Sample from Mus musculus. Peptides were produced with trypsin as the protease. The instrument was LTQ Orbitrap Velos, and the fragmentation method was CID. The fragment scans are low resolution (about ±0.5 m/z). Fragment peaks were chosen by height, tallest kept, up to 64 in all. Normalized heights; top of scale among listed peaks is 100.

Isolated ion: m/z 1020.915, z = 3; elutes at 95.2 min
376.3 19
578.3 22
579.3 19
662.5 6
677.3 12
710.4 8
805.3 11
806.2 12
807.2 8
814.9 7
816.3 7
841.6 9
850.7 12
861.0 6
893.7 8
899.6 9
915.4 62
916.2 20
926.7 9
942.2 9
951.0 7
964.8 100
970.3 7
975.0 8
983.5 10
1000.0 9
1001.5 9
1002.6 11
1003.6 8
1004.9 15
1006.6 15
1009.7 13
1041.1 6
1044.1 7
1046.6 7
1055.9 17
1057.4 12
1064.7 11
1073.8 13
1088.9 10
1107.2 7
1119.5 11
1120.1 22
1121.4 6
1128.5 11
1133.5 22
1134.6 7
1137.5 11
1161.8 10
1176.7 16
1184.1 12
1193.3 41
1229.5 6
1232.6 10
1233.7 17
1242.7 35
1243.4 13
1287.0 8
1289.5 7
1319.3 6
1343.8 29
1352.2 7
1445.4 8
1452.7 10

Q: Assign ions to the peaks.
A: 376.3 -> y1 +K(+229.16); 578.3 -> y3 +SD; 677.3 -> y4 +V; 805.3 -> y5 +Q; 1133.5 -> y8 +ISQ; 1232.6 -> y9 +V; 710.4 -> b4; 814.9 -> b10++; 850.7 -> b11++ +A; 915.4 -> b12++ +E; 964.8 -> b13++ +V; 1064.7 -> b15++ +IS; 1128.5 -> b16++ +Q; 1242.7 -> b18++ +QV; 841.6 -> b11-H2O++; 1134.6 -> y8 iso1

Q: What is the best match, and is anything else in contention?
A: (+229.16)-HIDDK(+229.16)VFLTTAEVISQQVSDK(+229.16)
Certainty: secure, 99%

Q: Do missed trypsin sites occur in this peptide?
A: missed=1; after K5.

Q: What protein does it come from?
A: NADP-dependent malic enzyme (Me1, P06801), residues 472 to 492.